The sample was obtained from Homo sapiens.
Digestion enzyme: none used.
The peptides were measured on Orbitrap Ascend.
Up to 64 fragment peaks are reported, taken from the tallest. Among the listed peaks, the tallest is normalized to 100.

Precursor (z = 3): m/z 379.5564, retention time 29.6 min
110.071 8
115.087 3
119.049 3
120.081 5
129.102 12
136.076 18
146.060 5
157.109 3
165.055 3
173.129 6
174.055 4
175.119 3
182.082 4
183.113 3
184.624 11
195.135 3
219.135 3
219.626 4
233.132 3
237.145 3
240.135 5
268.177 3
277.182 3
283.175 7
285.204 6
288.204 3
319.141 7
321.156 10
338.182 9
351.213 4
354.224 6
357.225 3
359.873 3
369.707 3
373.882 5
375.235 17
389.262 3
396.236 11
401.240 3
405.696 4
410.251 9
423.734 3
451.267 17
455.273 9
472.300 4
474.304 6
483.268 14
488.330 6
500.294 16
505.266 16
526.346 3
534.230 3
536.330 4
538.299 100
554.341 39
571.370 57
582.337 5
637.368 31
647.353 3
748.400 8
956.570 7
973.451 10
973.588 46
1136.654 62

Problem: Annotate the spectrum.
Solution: 182.082 is y1 +Y; 338.182 is y2 +R; 451.267 is y3 +I; 538.299 is y4 +S; 637.368 is y5 +V; 285.204 is b2 +RK; 500.294 is b4 +SQ; 321.156 is y2-NH3; 748.400 is y6-NH3; 268.177 is b2-NH3; 354.224 is b3-H2O; 483.268 is b4-NH3; 582.337 is b5-NH3; 472.300 is a4; 373.882 is precursor-NH3³⁺; 1136.654 is precursor; 357.225 is int. SIR; 136.076 is immonium Y

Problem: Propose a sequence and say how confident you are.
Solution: RKSQVSIRY [99%]

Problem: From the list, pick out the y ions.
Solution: y1, y2, y3, y4 and y5.

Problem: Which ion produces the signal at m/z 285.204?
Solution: At m/z 285.204 the ion is b2, which denotes the first 2 residues (RK), charge 1+.

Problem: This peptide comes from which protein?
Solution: High affinity copper uptake protein 1 (SLC31A1, O15431), residues 95 to 103.

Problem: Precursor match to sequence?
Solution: The m/z calculates to 379.5560, so the error is +1.0 ppm.